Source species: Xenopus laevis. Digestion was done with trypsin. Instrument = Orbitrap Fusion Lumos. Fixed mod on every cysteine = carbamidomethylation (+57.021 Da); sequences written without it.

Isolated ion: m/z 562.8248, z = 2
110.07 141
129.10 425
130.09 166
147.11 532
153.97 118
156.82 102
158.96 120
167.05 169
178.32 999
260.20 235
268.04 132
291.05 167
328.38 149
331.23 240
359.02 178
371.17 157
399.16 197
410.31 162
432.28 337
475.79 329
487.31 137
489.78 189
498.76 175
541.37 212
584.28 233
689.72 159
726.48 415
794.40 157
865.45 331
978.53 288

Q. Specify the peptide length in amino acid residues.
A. A total of 11 residues.

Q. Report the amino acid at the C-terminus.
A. Lysine, i.e. K.

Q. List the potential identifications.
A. SSSHGKPLALK (very high)

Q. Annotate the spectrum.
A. immonium H 110.07 | y1-18 129.10 | y1-17 130.09 | y1 147.11 | y2 260.20 | y3 331.23 | a4 371.17 | b4 399.16 | y8^2 432.28 | y9^2 475.79 | b10^2 489.78 | y5 541.37 | b6 584.28 | y7 726.48 | b8 794.40 | b9 865.45 | b10 978.53

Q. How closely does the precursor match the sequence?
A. The calculated m/z equals 562.8248; accordingly, the error equals +0.1 ppm.

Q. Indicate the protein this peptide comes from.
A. Ran GTPase-activating protein 1 (rangap1.L, Q7ZY43), residues 173 to 183.

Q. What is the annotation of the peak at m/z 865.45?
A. The signal at m/z 865.45 corresponds to b9, namely the first 9 residues (SSSHGKPLA), charge 1+.